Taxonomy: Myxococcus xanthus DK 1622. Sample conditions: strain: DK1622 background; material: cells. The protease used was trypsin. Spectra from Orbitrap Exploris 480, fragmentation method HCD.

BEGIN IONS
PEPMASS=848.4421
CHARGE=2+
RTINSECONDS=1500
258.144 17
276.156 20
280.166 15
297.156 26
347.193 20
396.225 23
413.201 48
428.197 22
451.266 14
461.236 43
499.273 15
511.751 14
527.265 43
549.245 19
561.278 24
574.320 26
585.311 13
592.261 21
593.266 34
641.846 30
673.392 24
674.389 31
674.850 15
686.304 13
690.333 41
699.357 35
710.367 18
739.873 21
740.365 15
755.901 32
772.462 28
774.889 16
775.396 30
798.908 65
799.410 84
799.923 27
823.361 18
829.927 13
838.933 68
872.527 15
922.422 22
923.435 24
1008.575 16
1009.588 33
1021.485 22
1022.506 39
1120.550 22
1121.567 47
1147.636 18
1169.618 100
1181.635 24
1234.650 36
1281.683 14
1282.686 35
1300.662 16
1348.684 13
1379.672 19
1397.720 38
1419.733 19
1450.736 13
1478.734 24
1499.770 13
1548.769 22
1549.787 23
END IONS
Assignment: VPAQMPPEAPPELVAK, carrying a sodium ion in place of a proton (+21.982 Da) at an undetermined site
Certainty: tentative
Observed mass: 1694.870 Da
Marked peaks: 1169.618 -> y11, 585.311 -> y11²⁺, 1300.662 -> y12, 1499.770 -> y14, 798.908 -> y15²⁺, 396.225 -> b4, 527.265 -> b5, 1379.672 -> b13, 1478.734 -> b14, 1549.787 -> b15, 499.273 -> a5, 1450.736 -> a14, 799.410 -> y15²⁺ 13C